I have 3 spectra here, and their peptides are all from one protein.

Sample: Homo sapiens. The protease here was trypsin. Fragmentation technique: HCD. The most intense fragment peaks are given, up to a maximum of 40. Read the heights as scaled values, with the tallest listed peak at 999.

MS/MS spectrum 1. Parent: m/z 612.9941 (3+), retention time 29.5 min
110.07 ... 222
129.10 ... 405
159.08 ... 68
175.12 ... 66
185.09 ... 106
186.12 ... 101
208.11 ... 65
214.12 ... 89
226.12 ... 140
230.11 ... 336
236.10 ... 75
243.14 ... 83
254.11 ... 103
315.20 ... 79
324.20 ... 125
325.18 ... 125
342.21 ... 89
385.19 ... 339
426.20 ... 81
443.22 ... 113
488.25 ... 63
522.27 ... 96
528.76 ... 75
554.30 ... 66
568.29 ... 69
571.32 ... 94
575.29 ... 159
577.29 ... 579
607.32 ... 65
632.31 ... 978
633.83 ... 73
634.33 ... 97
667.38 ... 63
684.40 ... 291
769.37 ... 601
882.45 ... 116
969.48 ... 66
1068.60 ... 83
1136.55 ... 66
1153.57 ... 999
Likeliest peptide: KNVSAAIPSSIHGSANQR
Probability correct: 99%
Ion assignments: 110.07 [imm(H)]; 159.08 [internal-SA]; 175.12 [y1]; 185.09 [internal-PS]; 186.12 [internal-NV-CO]; 214.12 [internal-NV]; 226.12 [b2-NH3]; 230.11 [internal-SAA]; 243.14 [b2]; 324.20 [b3-H2O]; 325.18 [b3-NH3]; 342.21 [b3]; 385.19 [y7^2]; 488.25 [y4]; 522.27 [internal-PSSIH]; 528.76 [y10^2]; 554.30 [b6-NH3]; 568.29 [y11-H2O^2]; 571.32 [b6]; 575.29 [y5]; 577.29 [y11^2]; 607.32 [prec-NH3^3]; 632.31 [y6]; 633.83 [y12^2]; 634.33 [y12^2+i]; 667.38 [b7-NH3]; 684.40 [b7]; 769.37 [y7]; 882.45 [y8]; 969.48 [y9]; 1068.60 [b11]; 1136.55 [y11-NH3]; 1153.57 [y11]

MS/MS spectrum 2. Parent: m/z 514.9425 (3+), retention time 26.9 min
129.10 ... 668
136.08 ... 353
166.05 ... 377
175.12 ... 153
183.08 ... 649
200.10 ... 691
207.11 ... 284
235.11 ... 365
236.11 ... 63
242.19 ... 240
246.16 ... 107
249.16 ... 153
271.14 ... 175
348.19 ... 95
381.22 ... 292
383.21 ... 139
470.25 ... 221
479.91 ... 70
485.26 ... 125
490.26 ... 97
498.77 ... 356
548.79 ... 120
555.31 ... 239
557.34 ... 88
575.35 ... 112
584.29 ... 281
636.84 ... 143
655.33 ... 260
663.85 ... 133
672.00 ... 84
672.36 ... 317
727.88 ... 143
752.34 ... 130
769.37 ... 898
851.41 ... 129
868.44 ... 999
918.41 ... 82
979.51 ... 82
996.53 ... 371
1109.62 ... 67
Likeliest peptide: AQAYLKVNANSHAR
Probability correct: 99%
Ion assignments: 136.08 [imm(Y)]; 175.12 [y1]; 183.08 [b2-NH3]; 200.10 [b2]; 207.11 [internal-AY-CO]; 235.11 [internal-AY]; 242.19 [internal-LK]; 246.16 [y2]; 271.14 [b3]; 348.19 [internal-AYL]; 383.21 [y3]; 470.25 [y4]; 490.26 [y9-NH3^2]; 498.77 [y9^2]; 555.31 [y10^2]; 584.29 [y5]; 636.84 [y11^2]; 655.33 [y6]; 663.85 [y12-NH3^2]; 672.36 [y12^2]; 727.88 [y13-NH3^2]; 752.34 [y7-NH3]; 769.37 [y7]; 851.41 [y8-NH3]; 868.44 [y8]; 979.51 [y9-NH3]; 996.53 [y9]; 1109.62 [y10]

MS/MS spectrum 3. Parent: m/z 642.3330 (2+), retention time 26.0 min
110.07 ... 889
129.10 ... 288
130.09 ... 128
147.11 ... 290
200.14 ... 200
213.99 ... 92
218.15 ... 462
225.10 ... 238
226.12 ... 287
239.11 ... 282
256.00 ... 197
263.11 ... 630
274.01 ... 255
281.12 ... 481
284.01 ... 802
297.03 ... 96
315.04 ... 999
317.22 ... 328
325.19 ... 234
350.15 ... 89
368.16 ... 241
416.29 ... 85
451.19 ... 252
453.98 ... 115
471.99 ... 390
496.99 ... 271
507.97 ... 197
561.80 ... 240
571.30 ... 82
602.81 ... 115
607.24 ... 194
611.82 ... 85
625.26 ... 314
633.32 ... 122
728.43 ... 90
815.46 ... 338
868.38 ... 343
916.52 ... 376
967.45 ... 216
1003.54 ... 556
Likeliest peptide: (+42.01)-THSTSSPQVVAK
Probability correct: 99%
Ion assignments: 110.07 [imm(H)]; 129.10 [y1-H2O]; 130.09 [y1-NH3]; 147.11 [y1]; 200.14 [y2-H2O]; 218.15 [y2]; 225.10 [internal-HS]; 226.12 [internal-PQ]; 263.11 [b2-H2O]; 281.12 [b2]; 317.22 [y3]; 325.19 [internal-PQV]; 350.15 [b3-H2O]; 368.16 [b3]; 416.29 [y4]; 451.19 [b4-H2O]; 561.80 [y11-H2O^2]; 625.26 [b6-H2O]; 633.32 [prec-H2O^2]; 728.43 [y7]; 815.46 [y8]; 868.38 [b8]; 916.52 [y9]; 967.45 [b9]; 1003.54 [y10]

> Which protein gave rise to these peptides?
V-set and transmembrane domain-containing protein 2A (VSTM2A, Q8TAG5).

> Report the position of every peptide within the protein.
AQAYLKVNANSHAR (142-155), KNVSAAIPSSIHGSANQR (174-191), THSTSSPQVVAK (192-203).

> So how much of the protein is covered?
Out of 236 residues, 44; that is 19%.